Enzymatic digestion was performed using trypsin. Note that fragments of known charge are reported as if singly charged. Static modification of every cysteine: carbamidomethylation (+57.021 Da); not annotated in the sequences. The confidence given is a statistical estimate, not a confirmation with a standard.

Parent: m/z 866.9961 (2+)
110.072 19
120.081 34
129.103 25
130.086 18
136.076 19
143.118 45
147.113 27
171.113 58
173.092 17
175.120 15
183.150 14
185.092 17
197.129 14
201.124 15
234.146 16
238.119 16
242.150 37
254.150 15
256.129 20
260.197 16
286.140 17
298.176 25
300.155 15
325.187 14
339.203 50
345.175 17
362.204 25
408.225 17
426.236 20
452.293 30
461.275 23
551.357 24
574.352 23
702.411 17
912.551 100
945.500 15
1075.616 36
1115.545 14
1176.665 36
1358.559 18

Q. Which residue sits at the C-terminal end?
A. Lysine, i.e. K.

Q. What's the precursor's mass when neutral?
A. 1731.978 Da, where the mass equals 2 times (m/z − 1.00728).

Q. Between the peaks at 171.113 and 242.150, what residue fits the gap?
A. The distance between the peaks is 71.037, which fits the residue mass of alanine (A), 71.037.

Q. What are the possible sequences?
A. AVATTLTYPLQLVQSK, probability 99%

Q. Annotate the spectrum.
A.
y1-H2O+ 129.103
y1-NH3+ 130.086
imm Y 136.076
a2+ 143.118
y1+ 147.113
b2+ 171.113
internal AT 173.092
y2+ 234.146
b3+ 242.150
b4-H2O+ 325.187
internal PLQ 339.203
y3-NH3+ 345.175
y3+ 362.204
b5-H2O+ 426.236
y4+ 461.275
internal PLQLV 551.357
y5+ 574.352
y6+ 702.411
y8+ 912.551
y9+ 1075.616
y10+ 1176.665